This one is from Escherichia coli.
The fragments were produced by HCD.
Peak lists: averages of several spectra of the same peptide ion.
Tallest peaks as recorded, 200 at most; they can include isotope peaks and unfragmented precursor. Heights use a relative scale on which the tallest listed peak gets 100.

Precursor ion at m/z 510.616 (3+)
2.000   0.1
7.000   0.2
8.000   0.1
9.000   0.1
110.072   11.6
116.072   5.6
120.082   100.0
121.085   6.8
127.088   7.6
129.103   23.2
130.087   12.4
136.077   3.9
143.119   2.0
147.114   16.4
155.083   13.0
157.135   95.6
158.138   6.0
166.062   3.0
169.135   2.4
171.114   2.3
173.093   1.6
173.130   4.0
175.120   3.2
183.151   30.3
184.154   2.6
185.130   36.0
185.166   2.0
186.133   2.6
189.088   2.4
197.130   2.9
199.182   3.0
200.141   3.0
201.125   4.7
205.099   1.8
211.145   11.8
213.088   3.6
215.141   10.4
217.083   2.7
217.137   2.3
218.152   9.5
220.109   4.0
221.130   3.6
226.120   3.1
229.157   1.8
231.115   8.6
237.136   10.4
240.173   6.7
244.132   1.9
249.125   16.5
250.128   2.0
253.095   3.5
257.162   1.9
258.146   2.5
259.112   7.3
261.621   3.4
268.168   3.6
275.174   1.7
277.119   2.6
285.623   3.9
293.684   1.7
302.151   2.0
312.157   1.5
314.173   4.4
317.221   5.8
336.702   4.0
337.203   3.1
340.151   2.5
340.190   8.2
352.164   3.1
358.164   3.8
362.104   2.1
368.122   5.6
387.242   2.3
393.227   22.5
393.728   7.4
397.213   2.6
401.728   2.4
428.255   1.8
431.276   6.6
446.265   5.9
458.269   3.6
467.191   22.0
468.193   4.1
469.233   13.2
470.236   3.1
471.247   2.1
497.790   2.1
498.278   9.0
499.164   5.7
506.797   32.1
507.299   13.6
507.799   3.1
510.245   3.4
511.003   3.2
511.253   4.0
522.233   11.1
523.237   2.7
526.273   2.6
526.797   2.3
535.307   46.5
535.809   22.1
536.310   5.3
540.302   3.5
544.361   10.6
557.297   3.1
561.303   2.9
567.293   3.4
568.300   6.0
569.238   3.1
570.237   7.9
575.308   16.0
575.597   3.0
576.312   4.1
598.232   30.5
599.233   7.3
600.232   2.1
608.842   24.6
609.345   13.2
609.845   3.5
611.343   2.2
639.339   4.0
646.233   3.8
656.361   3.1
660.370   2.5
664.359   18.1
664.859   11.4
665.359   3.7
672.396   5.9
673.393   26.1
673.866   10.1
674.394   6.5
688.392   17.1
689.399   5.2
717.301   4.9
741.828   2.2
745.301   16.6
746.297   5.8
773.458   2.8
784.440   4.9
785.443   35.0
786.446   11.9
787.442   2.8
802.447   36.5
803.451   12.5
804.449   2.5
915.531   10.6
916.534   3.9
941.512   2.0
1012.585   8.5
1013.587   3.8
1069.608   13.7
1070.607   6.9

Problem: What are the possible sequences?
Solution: ALEFGPIEELRQK (0.99)

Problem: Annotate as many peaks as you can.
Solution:
mz,ion
120.082,imm F
157.135,a2
535.307,y9^2
802.447,y6
185.130,b2
506.797,y8^2
183.151,int. PI-CO
608.842,y10^2
129.103,y1-H2O
535.809,y9^2 M+1
664.359,y11-H2O^2
249.125,int. EF-CO
147.114,y1
1069.608,y9
507.299,y8^2 M+1
609.345,y10^2 M+1
469.233,int. PIEE
155.083,int. GP
803.451,y6 M+1
130.087,y1-NH3
211.145,int. PI
664.859,y11-H2O^2 M+1
915.531,y7
544.361,y4
498.278,y8-NH3^2
1012.585,y8
340.190,int. PIE
127.088,int. GP-CO
259.112,int. EF-H2O
1070.607,y9 M+1
121.085,imm F M+1
431.276,y3
158.138,a2 M+1
536.310,y9^2 M+2
784.440,y6-H2O
314.173,b3
916.534,y7 M+1
1013.587,y8 M+1
665.359,y11-H2O^2 M+2
268.168,int. GPI
458.269,y7^2
609.845,y10^2 M+2
470.236,int. PIEE M+1
507.799,y8^2 M+2
397.213,int. GPIE
186.133,b2 M+1
277.119,int. EF
184.154,int. PI-CO M+1
258.146,y2-NH3
804.449,y6 M+2
401.728,y6^2
526.797,y9-NH3^2
497.790,y8-H2O^2
471.247,int. PIEE M+2
250.128,int. EF-CO M+1
302.151,int. FGP
257.162,y2-H2O
205.099,int. FG
275.174,y2

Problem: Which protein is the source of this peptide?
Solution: Probable anaerobic dimethyl sulfoxide reductase chain YnfG (ynfG, P0AAJ1), residues 149 to 161.

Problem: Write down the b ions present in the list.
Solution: b2 and b3.